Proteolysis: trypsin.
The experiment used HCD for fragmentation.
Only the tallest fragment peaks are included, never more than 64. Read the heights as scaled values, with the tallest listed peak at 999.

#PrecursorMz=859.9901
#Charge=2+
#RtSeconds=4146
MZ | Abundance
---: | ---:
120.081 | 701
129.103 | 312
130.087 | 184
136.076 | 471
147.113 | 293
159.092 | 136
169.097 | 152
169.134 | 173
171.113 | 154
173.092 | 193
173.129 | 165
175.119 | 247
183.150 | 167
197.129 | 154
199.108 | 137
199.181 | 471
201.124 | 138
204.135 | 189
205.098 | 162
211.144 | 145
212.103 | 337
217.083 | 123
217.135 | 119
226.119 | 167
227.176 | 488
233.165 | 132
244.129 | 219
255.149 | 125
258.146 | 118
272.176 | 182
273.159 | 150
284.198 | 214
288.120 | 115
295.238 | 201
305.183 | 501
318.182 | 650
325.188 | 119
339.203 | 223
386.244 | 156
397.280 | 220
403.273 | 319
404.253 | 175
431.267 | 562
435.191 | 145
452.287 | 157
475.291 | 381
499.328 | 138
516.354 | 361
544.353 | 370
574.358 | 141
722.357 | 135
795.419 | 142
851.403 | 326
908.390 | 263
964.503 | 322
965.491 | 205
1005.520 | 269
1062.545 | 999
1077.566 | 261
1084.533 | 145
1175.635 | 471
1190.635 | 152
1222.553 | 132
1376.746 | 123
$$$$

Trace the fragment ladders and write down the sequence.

The precursor m/z of 859.9901 at charge 2+ translates to a neutral mass of 1717.966 Da.

Series: y; read from: C-terminus; start: water plus a proton (19.018):
y1 147.113: +128.095 = K
y2 204.135: +57.022 = G
y3 305.183: +101.048 = T
y4 404.253: +99.070 = V
y5 475.291: +71.038 = A
y6 574.358: +99.067 = V
y ion 1005.520: +431.162 = a gap of unknown composition
y ion 1062.545: +57.025 = G
y ion 1175.635: +113.090 = L/I
Subtracting the last y ion from MH+: 543.34 = a gap of unknown composition

b ions, from the N-terminus, starting at a proton (1.007):
b2 227.176: +226.169 = a mass that would fit L/I + L/I
b4 431.267: +204.091 = a mass that would fit F + G
b5 544.353: +113.086 = L/I

From these steps alone: [226.169][204.091]LLG[431.162]VAVTGK. L stands for leucine or isoleucine, which have the same mass.

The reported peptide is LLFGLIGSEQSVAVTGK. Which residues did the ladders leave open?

- LL: calculated 226.168, observed 226.169
- FG: calculated 204.090, observed 204.091
- SEQS: calculated 431.165, observed 431.162
Total: 1717.961 Da calculated, 1717.966 Da from the precursor.

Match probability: 99%
Labelled peaks:
- 1062.545: y11
- 120.081: imm. F
- 318.182: internal-LFG
- 431.267: b4
- 305.183: y3
- 227.176: b2
- 1175.635: y12
- 199.181: a2
- 475.291: y5
- 544.353: b5
- 516.354: a5
- 403.273: a4
- 129.103: y1-H2O
- 147.113: y1
- 1005.520: y10
- 284.198: internal-GLI
- 204.135: y2
- 130.087: y1-NH3
- 404.253: y4
- 386.244: y4-H2O
- 574.358: y6
- 258.146: internal-IGS